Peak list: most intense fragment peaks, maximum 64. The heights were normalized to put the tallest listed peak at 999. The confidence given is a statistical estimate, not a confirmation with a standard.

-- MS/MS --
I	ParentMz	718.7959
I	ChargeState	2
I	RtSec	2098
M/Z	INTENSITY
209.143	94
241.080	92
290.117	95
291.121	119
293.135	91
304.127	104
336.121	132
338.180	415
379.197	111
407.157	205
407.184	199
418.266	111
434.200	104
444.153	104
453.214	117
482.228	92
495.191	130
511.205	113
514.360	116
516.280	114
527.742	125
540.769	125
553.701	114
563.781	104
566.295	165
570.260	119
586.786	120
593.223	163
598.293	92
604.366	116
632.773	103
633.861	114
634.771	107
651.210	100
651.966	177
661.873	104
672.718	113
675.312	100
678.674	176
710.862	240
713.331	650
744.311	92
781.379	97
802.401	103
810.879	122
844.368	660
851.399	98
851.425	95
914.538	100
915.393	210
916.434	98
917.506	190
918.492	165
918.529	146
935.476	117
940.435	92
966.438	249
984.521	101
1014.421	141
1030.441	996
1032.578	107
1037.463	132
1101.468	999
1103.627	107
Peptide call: DGYADAMM(ox)LDYR, near certain, 98%
Theoretical neutral mass: 1435.5748 Da
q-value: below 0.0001
Source protein: Branched-chain-amino-acid aminotransferase (ilvE, A0A0H3CB77)
Position in protein: 177-188
Taxon: Caulobacter vibrioides
Annotated peaks: 336.12 [b3] | 338.18 [y2] | 407.16 [b4] | 453.21 [y3] | 566.30 [y4] | 593.22 [b6] | 632.77 [y10²⁺] | 713.33 [y5] | 844.37 [y6] | 915.39 [y7] | 966.44 [y8-CH4SO] | 1030.44 [y8] | 1101.47 [y9]

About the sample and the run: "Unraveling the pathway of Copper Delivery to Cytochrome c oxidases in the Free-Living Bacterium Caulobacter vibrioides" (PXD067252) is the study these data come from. Source species: Caulobacter vibrioides NA1000. The proteins had been digested by trypsin. Recorded on timsTOF Pro.